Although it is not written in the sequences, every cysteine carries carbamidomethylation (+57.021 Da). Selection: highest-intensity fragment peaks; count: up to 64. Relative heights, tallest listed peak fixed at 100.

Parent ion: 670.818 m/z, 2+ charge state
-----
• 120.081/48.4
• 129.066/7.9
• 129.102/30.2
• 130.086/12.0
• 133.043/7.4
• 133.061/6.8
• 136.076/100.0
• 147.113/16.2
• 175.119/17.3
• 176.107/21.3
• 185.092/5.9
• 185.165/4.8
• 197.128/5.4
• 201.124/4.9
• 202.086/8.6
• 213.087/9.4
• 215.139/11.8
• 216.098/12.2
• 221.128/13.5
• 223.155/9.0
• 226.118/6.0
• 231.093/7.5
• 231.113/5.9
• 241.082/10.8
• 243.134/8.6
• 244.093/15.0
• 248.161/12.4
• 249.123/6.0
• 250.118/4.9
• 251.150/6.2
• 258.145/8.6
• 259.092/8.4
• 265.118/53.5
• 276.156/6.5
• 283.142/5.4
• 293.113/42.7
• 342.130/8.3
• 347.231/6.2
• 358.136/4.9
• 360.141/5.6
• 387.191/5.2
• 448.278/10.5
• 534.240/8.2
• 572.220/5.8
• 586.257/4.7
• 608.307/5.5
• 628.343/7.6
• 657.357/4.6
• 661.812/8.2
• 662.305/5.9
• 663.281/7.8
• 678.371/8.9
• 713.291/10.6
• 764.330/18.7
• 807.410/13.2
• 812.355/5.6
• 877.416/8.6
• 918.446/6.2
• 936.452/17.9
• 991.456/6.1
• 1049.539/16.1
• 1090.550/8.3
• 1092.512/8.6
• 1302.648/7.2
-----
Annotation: {"120.081": "imm(F)", "129.102": "y1-H2O", "130.086": "y1-NH3", "147.113": "y1", "221.128": "a2", "231.113": "b2-H2O", "249.123": "b2", "258.145": "y2-H2O", "276.156": "y2", "342.130": "internal-TEE-H2O", "360.141": "internal-TEE", "387.191": "y3-H2O", "534.240": "y4", "661.812": "precursor-H2O²⁺", "662.305": "precursor-NH3²⁺", "663.281": "y5", "764.330": "y6", "877.416": "y7", "991.456": "y8", "1092.512": "y9"}
Candidate peptides:
* FTTNLTEEEEK (prob. 99%)
PTMs: none | Chemical formula: C57H89N13O24 | Theoretical neutral mass: 1339.6143 Da | Explained intensity: 30% | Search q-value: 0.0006 | Species: Homo sapiens

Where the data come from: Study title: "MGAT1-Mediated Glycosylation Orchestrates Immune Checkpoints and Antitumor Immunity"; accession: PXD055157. Sample origin: Homo sapiens. Sample conditions: strain: MDA-MB-468; material: cell lysate; extract: anti-Flag immunopurification, on-bead digest. Protease for the digest: trypsin. Spectra were recorded on Q Exactive Plus using HCD fragmentation.